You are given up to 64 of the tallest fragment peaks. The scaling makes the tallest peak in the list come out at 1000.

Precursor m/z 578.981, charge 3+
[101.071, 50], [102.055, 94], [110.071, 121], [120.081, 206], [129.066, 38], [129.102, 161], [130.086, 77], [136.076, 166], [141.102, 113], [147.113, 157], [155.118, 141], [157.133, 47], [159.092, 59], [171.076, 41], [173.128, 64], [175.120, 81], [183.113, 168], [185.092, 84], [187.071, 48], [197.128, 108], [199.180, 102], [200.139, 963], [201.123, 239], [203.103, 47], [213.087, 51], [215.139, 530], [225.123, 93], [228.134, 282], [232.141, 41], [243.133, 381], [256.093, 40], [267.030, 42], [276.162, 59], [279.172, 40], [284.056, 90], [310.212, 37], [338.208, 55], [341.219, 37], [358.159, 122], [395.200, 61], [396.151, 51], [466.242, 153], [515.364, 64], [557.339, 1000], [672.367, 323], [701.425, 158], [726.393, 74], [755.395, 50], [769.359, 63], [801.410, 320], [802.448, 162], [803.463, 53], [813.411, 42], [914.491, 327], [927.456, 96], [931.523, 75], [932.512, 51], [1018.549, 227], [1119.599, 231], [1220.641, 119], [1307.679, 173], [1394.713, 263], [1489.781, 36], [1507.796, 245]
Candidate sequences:
1) NILSSTTSETGELRVK (confidence 0.99)
Modified residues: none
Calculated monoisotopic mass: 1733.9159 Da
Explained intensity: 38%
Backbone bonds with an ion: 10 of 15
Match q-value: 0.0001
Protein's organism: Danio rerio
Neutral mass: 1733.921 Da
Interpreted peaks:
y1: 147.113
y4: 515.364
y6: 701.425
y8: 931.523
y9: 1018.549
y10: 1119.599
y11: 1220.641
y12: 1307.679
y13: 1394.713
y14: 1507.796
b2: 228.134
b3: 341.219
y1-H2O: 129.102
y1-NH3: 130.086
y8-NH3: 914.491
y14-H2O: 1489.781
a2: 200.139
imm. E: 102.055

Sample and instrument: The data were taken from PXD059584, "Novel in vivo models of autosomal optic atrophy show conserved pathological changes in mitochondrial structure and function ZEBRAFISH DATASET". Source species: Danio rerio. Conditions of this sample: material: larval heads. The peptides result from digestion with trypsin. Instrument for these spectra: Q Exactive. Fragment peaks have been charge-reduced to 1+ wherever their charge could be determined.